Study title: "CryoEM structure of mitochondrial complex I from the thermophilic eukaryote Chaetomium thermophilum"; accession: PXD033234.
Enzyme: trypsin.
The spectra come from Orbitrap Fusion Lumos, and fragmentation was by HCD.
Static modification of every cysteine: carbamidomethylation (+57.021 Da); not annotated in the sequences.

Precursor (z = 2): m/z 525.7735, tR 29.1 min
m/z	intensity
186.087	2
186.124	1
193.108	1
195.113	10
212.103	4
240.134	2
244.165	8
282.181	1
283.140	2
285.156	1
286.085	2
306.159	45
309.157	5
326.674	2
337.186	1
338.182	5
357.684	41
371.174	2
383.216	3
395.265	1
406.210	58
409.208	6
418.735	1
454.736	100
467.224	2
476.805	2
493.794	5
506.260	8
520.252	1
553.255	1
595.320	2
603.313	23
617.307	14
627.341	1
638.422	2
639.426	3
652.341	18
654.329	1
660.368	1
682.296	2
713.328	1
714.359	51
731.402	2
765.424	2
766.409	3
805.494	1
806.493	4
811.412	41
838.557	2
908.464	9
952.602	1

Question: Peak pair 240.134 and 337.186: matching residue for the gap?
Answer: Here the gap is 97.052, a match for proline (P) with its residue mass of 97.053.

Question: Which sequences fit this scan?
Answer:
- AAPPPPVDMR (99%)

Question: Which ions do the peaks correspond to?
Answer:
mz,ion
195.113,internal-PP
240.134,b3
306.159,y2
309.157,y5++
337.186,b4
357.684,y6++
406.210,y7++
409.208,internal-PPVD
454.736,y8++
506.260,internal-PPPVD
520.252,y4
603.313,internal-PPPPVD
617.307,y5
714.359,y6
811.412,y7
908.464,y8

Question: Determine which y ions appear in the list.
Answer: y2, y4, y5, y6, y7 and y8.

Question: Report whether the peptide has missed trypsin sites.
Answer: No missed cleavages.

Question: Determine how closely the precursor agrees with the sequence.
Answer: Error -0.3 ppm vs. calculated m/z 525.7737.

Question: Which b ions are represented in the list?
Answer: b3 and b4.